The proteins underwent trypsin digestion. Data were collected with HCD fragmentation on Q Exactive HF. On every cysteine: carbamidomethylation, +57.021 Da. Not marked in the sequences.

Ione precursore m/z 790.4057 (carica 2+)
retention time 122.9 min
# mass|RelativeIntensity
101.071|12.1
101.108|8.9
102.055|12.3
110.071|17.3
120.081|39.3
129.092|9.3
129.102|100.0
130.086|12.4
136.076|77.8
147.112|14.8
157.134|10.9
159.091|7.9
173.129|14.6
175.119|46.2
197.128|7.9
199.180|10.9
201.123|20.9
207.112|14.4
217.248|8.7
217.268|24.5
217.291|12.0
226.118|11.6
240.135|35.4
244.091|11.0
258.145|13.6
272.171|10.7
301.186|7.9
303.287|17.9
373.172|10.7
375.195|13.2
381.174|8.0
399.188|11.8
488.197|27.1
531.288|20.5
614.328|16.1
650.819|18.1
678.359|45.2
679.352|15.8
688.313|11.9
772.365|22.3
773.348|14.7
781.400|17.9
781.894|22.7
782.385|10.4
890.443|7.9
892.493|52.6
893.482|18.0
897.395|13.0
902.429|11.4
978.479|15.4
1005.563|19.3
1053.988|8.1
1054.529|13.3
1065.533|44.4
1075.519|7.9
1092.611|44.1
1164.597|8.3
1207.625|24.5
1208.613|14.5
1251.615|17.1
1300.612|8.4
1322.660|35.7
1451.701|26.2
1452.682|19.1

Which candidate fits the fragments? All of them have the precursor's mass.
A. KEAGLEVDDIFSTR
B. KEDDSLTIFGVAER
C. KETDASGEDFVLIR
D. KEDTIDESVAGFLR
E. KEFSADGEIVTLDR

Result: B, KEDDSLTIFGVAER. The matched b and y ions number 5 for A, 15 for B, 4 for C, 6 for D and 4 for E.

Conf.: very strong
Peak identities:
101.108: a1
102.055: immonium E
120.081: immonium F
173.129: int(SL-CO)
175.119: y1
201.123: int(SL)
240.135: b2-H2O
258.145: b2
373.172: b3
375.195: y3
488.197: b4
531.288: y5
678.359: y6
688.313: b6
781.400: precursor-H2O++
781.894: precursor-NH3++
892.493: y8
902.429: b8
1005.563: y9
1092.611: y10
1207.625: y11
1322.660: y12
1451.701: y13